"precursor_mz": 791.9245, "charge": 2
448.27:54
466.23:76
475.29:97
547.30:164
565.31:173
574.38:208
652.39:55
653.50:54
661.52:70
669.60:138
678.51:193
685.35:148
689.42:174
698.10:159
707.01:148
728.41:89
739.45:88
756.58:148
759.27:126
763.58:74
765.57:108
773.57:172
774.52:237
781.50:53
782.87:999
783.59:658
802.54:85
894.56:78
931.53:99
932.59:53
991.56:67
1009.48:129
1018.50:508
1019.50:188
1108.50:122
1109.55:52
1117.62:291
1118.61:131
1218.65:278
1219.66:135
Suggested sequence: GLGHTVSELDVSQLK
Match probability: 0.99
Calculated monoisotopic mass: 1581.8362 Da
Precursor error: -1.1 ppm
Matched intensity: 68%
Bond coverage: 11 of 14
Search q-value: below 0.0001
Precursor neutral mass: 1581.834 Da
Residues the ladder does not order: S12-K15
Annotated peaks: 448.27: b5-H2O, 466.23: b5, 475.29: y4, 547.30: b6-H2O, 565.31: b6, 574.38: y5, 652.39: b7, 678.51: y12++, 689.42: y6, 707.01: y13++, 763.58: y14++, 781.50: b8, 782.87: prec-H2O++, 802.54: y7, 894.56: b9, 931.53: y8, 932.59: y8 isotope, 991.56: b10-H2O, 1009.48: b10, 1018.50: y9, 1019.50: y9 isotope, 1108.50: b11, 1109.55: b11 isotope, 1117.62: y10, 1118.61: y10 isotope, 1218.65: y11, 1219.66: y11 isotope

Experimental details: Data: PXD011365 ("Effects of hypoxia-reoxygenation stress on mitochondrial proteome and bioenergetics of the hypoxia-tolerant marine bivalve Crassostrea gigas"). The sample is from Magallana gigas. Conditions of this sample: material: gill mitochondria; extract: phosphoprotein-enriched mitochondrial proteins. The peptides result from digestion with trypsin. Fragment masses are of low resolution, good to about 0.5 m/z.